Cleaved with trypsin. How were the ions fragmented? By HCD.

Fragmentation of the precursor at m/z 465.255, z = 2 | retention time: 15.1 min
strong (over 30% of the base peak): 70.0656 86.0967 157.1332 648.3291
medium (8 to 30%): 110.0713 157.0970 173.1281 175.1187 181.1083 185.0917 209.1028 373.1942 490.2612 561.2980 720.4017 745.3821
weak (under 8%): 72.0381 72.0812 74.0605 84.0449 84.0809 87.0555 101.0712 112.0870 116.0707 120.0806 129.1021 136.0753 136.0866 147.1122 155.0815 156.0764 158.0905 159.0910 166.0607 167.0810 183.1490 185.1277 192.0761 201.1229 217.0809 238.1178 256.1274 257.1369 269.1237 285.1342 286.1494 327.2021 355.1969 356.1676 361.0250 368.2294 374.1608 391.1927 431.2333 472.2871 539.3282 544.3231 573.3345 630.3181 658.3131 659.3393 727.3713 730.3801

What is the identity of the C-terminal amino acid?
Arginine, i.e. R.

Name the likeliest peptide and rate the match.
ALPSAVSER
Confidence in the match: 99%

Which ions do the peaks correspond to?
70.0656,immonium P
72.0812,immonium V
84.0449,immonium E-H2O
86.0967,immonium L/I
112.0870,immonium R-NH3
157.0970,internal-PS-CO
157.1332,a2
158.0905,y1-NH3
167.0810,internal-PS-H2O
175.1187,y1
185.0917,internal-PS
185.1277,b2
217.0809,internal-SE
238.1178,internal-PSA-H2O
256.1274,internal-PSA
286.1494,y2-H2O
355.1969,internal-PSAV
373.1942,y7²⁺
391.1927,y3
490.2612,y4
561.2980,y5
630.3181,y6-H2O
648.3291,y6
727.3713,y7-H2O
745.3821,y7

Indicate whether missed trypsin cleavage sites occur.
No.

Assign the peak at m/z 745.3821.
It is y7 at m/z 745.3821: the last 7 residues (PSAVSER), charge 1+.